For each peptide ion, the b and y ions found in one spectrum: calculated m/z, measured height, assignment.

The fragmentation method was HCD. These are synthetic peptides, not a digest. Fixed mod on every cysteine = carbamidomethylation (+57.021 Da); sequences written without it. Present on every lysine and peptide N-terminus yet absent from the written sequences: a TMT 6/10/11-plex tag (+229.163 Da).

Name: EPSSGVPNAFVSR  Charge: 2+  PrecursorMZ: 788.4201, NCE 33
* 175.119[10.0] = y1
* 262.151[3.0] = y2
* 359.213[100.0] = b1
* 361.219[3.0] = y3
* 456.266[3.0] = b2
* 508.288[3.0] = y4
* 543.298[4.0] = b3
* 579.325[3.0] = y5
* 609.317[4.0] = y12^2
* 630.330[4.0] = b4
* 687.351[10.0] = b5
* 693.368[1.0] = y6
* 786.419[41.0] = b6
* 790.421[27.0] = y7
* 889.489[2.0] = y8
* 946.510[5.0] = y9
* 997.515[3.0] = b8
* 1033.542[6.0] = y10
* 1068.552[6.0] = b9
* 1120.575[4.0] = y11
* 1215.621[4.0] = b10
* 1217.627[83.0] = y12
* 1314.689[1.0] = b11
* 1401.721[3.0] = b12

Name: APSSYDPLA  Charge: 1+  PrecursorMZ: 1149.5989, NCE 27
* 300.192[3.0] = y3
* 301.207[15.0] = b1
* 415.219[1.0] = y4
* 485.292[3.0] = b3
* 572.324[5.0] = b4
* 735.387[8.0] = b5
* 849.399[18.0] = y8
* 850.414[100.0] = b6
* 947.467[1.0] = b7
* 1060.551[7.0] = b8

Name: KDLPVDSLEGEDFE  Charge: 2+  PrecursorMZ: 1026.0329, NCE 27
* 295.129[5.0] = y2
* 410.156[2.0] = y3
* 587.428[3.0] = b1
* 596.220[3.0] = y5
* 607.363[6.0] = b7^2
* 663.905[10.0] = b8^2
* 702.455[22.0] = b2
* 725.262[5.0] = y6
* 728.427[40.0] = b9^2
* 756.937[11.0] = b10^2
* 815.539[14.0] = b3
* 821.459[40.0] = b11^2
* 838.346[2.0] = y7
* 878.972[100.0] = b12^2
* 925.379[8.0] = y8
* 952.506[39.0] = b13^2
* 1011.660[7.0] = b5
* 1040.406[1.0] = y9
* 1126.687[16.0] = b6
* 1213.719[3.0] = b7
* 1236.527[6.0] = y11
* 1326.803[6.0] = b8
* 1349.611[7.0] = y12
* 1455.846[4.0] = b9

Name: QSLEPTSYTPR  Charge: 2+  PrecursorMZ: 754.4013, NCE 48
* 175.119[61.8] = y1
* 272.172[64.1] = y2
* 358.229[100.0] = b1
* 373.219[9.0] = y3
* 445.261[96.6] = b2
* 536.283[4.5] = y4
* 558.345[43.8] = b3
* 623.315[4.5] = y5
* 687.387[77.5] = b4
* 724.362[2.2] = y6
* 784.440[3.4] = b5
* 821.415[15.7] = y7
* 885.488[2.2] = b6
* 972.520[2.2] = b7
* 1150.574[1.1] = y10

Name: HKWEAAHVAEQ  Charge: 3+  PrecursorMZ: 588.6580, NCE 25
* 147.076[43.2] = y1
* 276.119[17.7] = y2
* 347.156[15.7] = y3
* 362.747[3.9] = b2^2
* 446.225[9.8] = y4
* 520.308[5.9] = b4^2
* 555.827[7.8] = b5^2
* 591.345[43.2] = b6^2
* 659.875[100.0] = b7^2
* 709.409[62.8] = b8^2
* 744.927[60.8] = b9^2
* 809.449[49.0] = b10^2

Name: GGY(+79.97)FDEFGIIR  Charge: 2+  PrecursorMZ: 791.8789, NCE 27
* 175.119[48.0] = y1
* 287.192[14.0] = b1
* 288.203[14.0] = y2
* 344.213[4.0] = b2
* 401.287[4.0] = y3
* 458.309[16.0] = y4
* 587.243[5.0] = b3
* 605.377[38.0] = y5
* 734.420[100.0] = y6
* 849.338[98.0] = b5
* 978.381[31.0] = b6
* 1125.449[13.0] = b7
* 1182.471[11.0] = b8
* 1295.555[15.0] = b9
* 1296.566[12.0] = y10
* 1408.639[23.0] = b10

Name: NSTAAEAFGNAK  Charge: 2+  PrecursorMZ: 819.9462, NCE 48
* 344.213[100.0] = b1
* 376.276[48.0] = y1
* 431.245[75.0] = b2
* 447.313[32.0] = y2
* 532.293[80.0] = b3
* 561.356[9.0] = y3
* 603.330[80.0] = b4
* 618.377[16.0] = y4
* 674.367[48.0] = b5
* 765.446[6.0] = y5
* 803.410[38.0] = b6
* 874.447[10.0] = b7

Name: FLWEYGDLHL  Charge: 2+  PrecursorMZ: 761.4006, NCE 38
* 269.161[100.0] = y2
* 377.239[40.0] = b1
* 382.245[13.0] = y3
* 490.323[54.0] = b2
* 497.272[2.0] = y4
* 554.293[3.0] = y5
* 676.402[31.0] = b3
* 695.853[3.0] = b9^2
* 717.357[4.0] = y6
* 805.445[58.0] = b4
* 846.399[1.0] = y7
* 968.508[10.0] = b5
* 1025.529[7.0] = b6
* 1032.479[1.0] = y8
* 1140.556[99.0] = b7
* 1253.640[16.0] = b8

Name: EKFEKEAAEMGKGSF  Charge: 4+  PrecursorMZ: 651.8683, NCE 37
* 104.051[6.0] = Imm-M
* 166.086[33.0] = y1
* 253.118[12.0] = y2
* 358.739[14.0] = b2^2
* 359.213[20.0] = b1
* 428.233[5.0] = y6^2
* 432.273[9.0] = b3^2
* 450.618[9.0] = b5^3
* 493.632[63.0] = b6^3
* 496.794[24.0] = b4^2
* 517.311[56.0] = b7^3
* 540.990[42.0] = b8^3
* 584.005[100.0] = b9^3
* 627.685[26.0] = b10^3
* 646.692[16.0] = b11^3
* 667.398[18.0] = y4
* 716.471[3.0] = b2
* 724.419[71.0] = y5
* 739.945[14.0] = b6^2
* 749.420[11.0] = y14^3
* 765.778[5.0] = b12^3
* 775.463[20.0] = b7^2
* 784.785[4.0] = b13^3
* 806.942[8.0] = y11^2
* 810.982[16.0] = b8^2
* 813.796[4.0] = b14^3
* 855.460[42.0] = y6
* 871.463[5.0] = y12^2
* 875.503[34.0] = b9^2
* 941.023[6.0] = b10^2
* 969.534[9.0] = b11^2
* 984.502[18.0] = y7
* 1055.539[18.0] = y8
* 1126.576[10.0] = y9

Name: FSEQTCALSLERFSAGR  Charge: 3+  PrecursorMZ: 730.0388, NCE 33
* 175.119[100.0] = y1
* 232.140[14.3] = y2
* 303.178[14.3] = y3
* 347.193[39.3] = y6^2
* 377.239[39.3] = b1
* 390.210[28.6] = y4
* 411.714[17.9] = y7^2
* 464.271[28.6] = b2
* 468.257[10.7] = y8^2
* 511.773[10.7] = y9^2
* 537.278[50.0] = y5
* 568.315[7.1] = y10^2
* 593.313[64.3] = b3
* 603.833[7.1] = y11^2
* 683.848[10.7] = y12^2
* 693.379[28.6] = y6
* 721.372[64.3] = b4
* 734.372[10.7] = y13^2
* 798.402[25.0] = y14^2
* 822.419[46.4] = y7
* 826.419[10.7] = b12^2
* 906.439[53.6] = y16^2
* 978.988[7.1] = b15^2
* 982.450[35.7] = b6
* 1007.499[64.3] = b16^2
* 1022.538[10.7] = y9
* 1053.487[39.3] = b7
* 1166.571[17.9] = b8

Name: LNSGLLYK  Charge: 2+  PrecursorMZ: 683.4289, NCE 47
* 343.254[78.0] = b1
* 376.276[93.0] = y1
* 457.297[51.0] = b2
* 539.339[65.0] = y2
* 544.329[31.0] = b3
* 601.351[100.0] = b4
* 652.423[26.0] = y3
* 714.435[61.0] = b5
* 765.507[6.0] = y4
* 822.529[5.0] = y5
* 827.519[19.0] = b6
* 909.561[7.0] = y6
* 990.582[3.0] = b7
* 1023.604[4.0] = y7

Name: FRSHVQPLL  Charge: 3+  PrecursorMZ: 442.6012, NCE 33
* 132.102[6.0] = y1
* 342.239[1.0] = y3
* 379.219[10.0] = b4^2
* 428.753[20.0] = b5^2
* 492.782[100.0] = b6^2
* 541.309[8.0] = b7^2
* 597.851[5.0] = b8^2
* 856.499[1.0] = b5